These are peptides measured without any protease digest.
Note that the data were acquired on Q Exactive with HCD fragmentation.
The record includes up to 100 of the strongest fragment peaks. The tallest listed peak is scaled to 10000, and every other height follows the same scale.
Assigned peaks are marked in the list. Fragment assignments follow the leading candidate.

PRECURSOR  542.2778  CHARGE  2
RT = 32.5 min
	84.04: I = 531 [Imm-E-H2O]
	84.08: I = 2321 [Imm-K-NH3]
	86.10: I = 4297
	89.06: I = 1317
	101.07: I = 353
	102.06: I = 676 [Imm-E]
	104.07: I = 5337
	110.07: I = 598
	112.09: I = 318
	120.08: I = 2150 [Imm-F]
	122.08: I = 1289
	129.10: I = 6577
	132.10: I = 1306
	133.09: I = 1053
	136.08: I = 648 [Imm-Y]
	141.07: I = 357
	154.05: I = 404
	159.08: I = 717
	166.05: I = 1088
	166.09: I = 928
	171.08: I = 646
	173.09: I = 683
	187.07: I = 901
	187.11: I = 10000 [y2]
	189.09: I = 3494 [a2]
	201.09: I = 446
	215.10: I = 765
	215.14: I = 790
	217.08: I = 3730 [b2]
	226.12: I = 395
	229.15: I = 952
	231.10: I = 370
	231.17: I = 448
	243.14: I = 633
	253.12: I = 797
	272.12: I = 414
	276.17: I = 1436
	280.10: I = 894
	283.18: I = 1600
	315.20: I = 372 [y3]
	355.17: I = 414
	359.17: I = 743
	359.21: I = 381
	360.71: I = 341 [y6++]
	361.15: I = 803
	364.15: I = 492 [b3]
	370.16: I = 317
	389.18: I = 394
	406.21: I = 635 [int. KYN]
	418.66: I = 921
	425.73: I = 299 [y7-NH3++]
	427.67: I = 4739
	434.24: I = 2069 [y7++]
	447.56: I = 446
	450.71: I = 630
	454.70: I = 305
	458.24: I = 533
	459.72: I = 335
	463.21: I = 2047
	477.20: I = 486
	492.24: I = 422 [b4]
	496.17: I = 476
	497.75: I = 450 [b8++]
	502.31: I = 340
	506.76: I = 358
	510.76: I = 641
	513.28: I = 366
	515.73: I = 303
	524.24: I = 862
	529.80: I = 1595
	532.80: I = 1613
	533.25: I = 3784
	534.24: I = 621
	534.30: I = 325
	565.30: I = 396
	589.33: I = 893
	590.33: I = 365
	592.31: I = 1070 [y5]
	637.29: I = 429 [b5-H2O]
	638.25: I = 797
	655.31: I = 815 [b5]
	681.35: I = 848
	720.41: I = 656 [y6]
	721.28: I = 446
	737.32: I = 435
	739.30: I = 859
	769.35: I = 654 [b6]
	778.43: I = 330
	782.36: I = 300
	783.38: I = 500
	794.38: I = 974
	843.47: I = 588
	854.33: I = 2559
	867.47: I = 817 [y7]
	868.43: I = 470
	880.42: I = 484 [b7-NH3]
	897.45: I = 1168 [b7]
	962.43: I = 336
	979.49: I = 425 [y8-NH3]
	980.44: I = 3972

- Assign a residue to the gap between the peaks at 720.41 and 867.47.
  Peak-to-peak difference 147.06; matches phenylalanine (F), residue mass 147.07.

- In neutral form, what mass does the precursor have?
  1082.541 Da, obtained as 2 × (m/z − 1.00728).

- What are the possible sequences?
  SEFKYNKPA
Match probability: 99%

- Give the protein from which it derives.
  Ubiquitin-conjugating enzyme E2 T (UBE2T, Q9NPD8), residues 130 to 138.